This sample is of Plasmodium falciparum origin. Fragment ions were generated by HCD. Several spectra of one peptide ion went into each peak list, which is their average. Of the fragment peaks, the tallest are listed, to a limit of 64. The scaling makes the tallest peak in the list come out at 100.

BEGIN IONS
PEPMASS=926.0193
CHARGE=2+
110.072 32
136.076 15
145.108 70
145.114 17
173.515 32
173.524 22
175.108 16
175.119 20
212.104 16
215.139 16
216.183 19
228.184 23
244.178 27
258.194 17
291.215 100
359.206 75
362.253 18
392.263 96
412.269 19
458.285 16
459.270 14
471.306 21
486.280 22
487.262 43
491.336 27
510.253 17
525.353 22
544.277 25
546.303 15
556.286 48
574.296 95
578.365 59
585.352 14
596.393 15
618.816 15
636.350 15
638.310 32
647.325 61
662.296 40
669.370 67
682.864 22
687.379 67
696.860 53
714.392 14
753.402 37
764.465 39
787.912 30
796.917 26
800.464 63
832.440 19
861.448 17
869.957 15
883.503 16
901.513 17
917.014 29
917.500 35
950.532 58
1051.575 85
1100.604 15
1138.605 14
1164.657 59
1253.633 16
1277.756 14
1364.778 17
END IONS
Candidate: (itraq4)-VDQSILTGESVSVTK(itraq4) [0.99]
Modifications: an iTRAQ 4-plex tag on the N-terminus and an iTRAQ 4-plex tag on K15
Formula: C74[13C]6H139N19[15N]2O28
Monoisotopic mass: 1850.0240 Da
Intensity explained: 60%
What each peak is: 145.108 whole tag; 215.139 internal-LT; 216.183 a1+; 244.178 b1+; 291.215 y1+; 359.206 b2+; 392.263 y2+; 459.270 a3+; 487.262 b3+; 491.336 y3+; 546.303 a4+; 556.286 b4-H2O+; 574.296 b4+; 578.365 y4+; 669.370 b5-H2O+; 687.379 b5+; 764.465 y6+; 800.464 b6+; 883.503 b7-H2O+; 901.513 b7+; 917.014 prec-H2O++; 917.500 prec-NH3++; 950.532 y8+; 1051.575 y9+; 1164.657 y10+; 1277.756 y11+; 1364.778 y12+